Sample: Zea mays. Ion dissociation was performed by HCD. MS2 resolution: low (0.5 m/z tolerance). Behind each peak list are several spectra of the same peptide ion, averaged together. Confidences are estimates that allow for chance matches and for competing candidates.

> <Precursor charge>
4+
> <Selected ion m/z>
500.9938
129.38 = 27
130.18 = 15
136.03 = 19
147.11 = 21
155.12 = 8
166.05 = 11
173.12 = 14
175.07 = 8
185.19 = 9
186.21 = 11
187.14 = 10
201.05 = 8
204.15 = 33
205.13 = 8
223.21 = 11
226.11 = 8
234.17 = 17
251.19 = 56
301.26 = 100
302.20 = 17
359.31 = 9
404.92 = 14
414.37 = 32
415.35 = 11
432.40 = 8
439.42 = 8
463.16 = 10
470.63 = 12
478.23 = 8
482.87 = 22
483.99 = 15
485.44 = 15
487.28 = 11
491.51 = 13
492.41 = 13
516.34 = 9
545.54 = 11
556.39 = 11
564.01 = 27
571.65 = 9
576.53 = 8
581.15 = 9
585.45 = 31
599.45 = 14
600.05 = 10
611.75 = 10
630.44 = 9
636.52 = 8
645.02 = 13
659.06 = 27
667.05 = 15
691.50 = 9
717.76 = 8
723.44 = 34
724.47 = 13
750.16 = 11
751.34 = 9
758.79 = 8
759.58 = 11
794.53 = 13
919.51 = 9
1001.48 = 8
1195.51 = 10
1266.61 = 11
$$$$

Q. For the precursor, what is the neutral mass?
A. Subtract 1.00728 from the m/z and multiply the result by 4: 1999.946 Da.

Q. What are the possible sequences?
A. LHSEYM(+15.99)SHPAFEAALPGK
ID confidence: 99%

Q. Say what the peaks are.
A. 136.03 [imm. Y]; 147.11 [y1]; 186.21 [y2-H2O]; 204.15 [y2]; 223.21 [a2]; 234.17 [b4++ or b2-NH3]; 251.19 [b2]; 301.26 [y3]; 414.37 [y4]; 415.35 [y4 13C]; 482.87 [b12+++]; 485.44 [y5]; 556.39 [y6]; 576.53 [b10-H2O++]; 585.45 [b10++]; 630.44 [b5 or y17+++]; 659.06 [b11++]; 723.44 [b12++]; 794.53 [b14++]; 1001.48 [b8]

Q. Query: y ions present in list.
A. y1, y2, y3, y4, y5 and y6.